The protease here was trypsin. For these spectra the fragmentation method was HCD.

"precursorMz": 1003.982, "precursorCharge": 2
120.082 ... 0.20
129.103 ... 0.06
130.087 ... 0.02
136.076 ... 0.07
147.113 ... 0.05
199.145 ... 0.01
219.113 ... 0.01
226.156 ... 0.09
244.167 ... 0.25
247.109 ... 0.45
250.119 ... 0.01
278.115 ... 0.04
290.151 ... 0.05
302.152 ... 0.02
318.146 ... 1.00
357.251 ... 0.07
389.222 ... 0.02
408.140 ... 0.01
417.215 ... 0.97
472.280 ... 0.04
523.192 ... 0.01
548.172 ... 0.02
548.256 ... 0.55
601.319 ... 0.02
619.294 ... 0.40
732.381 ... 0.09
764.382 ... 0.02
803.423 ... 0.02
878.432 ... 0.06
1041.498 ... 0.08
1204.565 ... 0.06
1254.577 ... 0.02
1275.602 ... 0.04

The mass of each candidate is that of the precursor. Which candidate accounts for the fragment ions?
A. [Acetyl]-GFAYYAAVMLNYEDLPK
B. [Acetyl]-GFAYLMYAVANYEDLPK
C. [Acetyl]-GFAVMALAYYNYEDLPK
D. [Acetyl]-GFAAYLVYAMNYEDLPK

[Acetyl]-GFAVMALAYYNYEDLPK, candidate C. How many b and y ions does each candidate match? 9 for A, 9 for B, 17 for C and 9 for D.

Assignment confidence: 99%
Assignments:
mz,ion
147.11,y1
244.17,y2
357.25,y3
472.28,y4
601.32,y5
764.38,y6
878.43,y7
1041.50,y8
1204.57,y9
1275.60,y10
247.11,b2
318.15,b3
417.22,b4
548.26,b5
619.29,b6
732.38,b7
803.42,b8
129.10,y1-H2O
130.09,y1-NH3
226.16,y2-H2O
219.11,a2
290.15,a3
389.22,a4
250.12,internal YN-CO
278.12,internal YN
302.15,internal AVM
408.14,internal YED
120.08,immonium F
136.08,immonium Y